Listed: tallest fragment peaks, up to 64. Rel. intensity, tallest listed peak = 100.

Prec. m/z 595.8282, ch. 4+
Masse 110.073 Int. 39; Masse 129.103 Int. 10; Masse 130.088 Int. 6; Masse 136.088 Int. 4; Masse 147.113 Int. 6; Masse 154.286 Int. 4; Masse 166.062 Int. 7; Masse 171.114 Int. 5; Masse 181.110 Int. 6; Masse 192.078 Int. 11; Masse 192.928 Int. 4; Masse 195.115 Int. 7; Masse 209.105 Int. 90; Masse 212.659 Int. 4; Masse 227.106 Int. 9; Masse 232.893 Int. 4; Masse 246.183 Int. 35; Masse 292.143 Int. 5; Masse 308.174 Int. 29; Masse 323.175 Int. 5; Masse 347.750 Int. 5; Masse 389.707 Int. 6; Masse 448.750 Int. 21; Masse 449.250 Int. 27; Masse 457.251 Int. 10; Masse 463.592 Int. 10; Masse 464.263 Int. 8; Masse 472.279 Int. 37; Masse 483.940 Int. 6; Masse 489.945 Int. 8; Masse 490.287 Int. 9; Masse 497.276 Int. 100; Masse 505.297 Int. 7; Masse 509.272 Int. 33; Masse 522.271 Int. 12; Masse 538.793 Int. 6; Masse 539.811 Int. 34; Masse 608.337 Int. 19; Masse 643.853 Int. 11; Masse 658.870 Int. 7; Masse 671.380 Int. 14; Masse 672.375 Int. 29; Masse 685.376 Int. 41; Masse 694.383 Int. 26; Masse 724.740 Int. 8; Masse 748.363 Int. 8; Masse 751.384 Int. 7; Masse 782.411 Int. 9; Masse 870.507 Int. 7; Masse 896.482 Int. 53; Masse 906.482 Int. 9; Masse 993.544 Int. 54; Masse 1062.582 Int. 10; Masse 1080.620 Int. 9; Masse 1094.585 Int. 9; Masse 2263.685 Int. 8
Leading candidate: AHVGVAHRIHHATPPQAQPEVK - confident
Theoretical neutral mass: 2379.2672 Da | Precursor error: +6.9 ppm | Source protein: Coiled-coil domain-containing protein 92 (CCDC92, Q53HC0) | Position in protein: 287-308 | Species: Homo sapiens | Neutral mass: 2379.284 Da | Order taken from the database: A1-H2, G4-V5, A6-H7, R8-H10, P15-Q16, A17-Q18, P19-E20
Interpreted peaks: 110.073 = imm H | 129.103 = y1-H2O | 130.088 = y1-NH3 | 147.113 = y1 | 171.114 = int VA | 181.110 = a2 | 195.115 = int PP | 209.105 = b2 | 227.106 = int PE | 246.183 = y2 | 308.174 = b3 | 323.175 = int PPQ | 448.750 = y8^2 | 464.263 = b5 | 472.279 = y4 | 497.276 = y9^2 | 522.271 = int PPQAQ | 538.793 = y10-H2O^2 | 539.811 = b10^2 | 608.337 = b11^2 | 643.853 = b12^2 | 671.380 = y6 | 672.375 = b7 | 685.376 = b13-H2O^2 | 694.383 = b13^2 | 724.740 = y20^3 | 782.411 = y7-NH3 | 896.482 = y8 | 993.544 = y9 | 1094.585 = y10

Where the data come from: Sample organism: Homo sapiens. The enzyme used for digestion was trypsin. For these spectra the fragmentation method was HCD.